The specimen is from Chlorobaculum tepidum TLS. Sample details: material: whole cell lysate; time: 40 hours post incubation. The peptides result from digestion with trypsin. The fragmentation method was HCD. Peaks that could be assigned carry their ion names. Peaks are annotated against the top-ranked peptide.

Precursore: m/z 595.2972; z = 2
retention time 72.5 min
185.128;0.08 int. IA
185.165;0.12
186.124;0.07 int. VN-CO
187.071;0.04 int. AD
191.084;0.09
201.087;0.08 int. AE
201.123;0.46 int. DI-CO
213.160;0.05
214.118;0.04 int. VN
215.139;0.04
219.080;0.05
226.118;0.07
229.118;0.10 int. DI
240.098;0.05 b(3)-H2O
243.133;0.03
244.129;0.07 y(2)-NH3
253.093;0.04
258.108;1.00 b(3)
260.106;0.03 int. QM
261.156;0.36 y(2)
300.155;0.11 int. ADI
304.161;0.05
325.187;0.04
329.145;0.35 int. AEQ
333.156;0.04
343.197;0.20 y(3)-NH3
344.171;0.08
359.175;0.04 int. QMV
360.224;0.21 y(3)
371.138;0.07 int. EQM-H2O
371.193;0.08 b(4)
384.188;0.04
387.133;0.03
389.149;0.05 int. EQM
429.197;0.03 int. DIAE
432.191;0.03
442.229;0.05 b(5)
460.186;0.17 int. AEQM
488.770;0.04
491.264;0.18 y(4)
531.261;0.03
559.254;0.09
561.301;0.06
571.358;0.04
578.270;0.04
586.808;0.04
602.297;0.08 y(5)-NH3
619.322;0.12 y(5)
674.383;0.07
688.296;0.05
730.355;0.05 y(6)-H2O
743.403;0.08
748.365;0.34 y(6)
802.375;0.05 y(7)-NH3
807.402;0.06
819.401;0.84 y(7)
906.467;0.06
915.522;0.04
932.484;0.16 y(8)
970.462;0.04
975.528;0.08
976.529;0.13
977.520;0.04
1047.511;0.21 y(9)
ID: AADIAEQMVNK (0.99)
Mods: none | Error: -0.9 ppm | Matched intensity: 76% | Bonds covered: 8 of 10 | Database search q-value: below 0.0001 | Protein match: Magnesium protoporphyrin IX methyltransferase (bchM, Q8KB38) | Protein positions: 92-102 | Precursor neutral mass: 1188.580 Da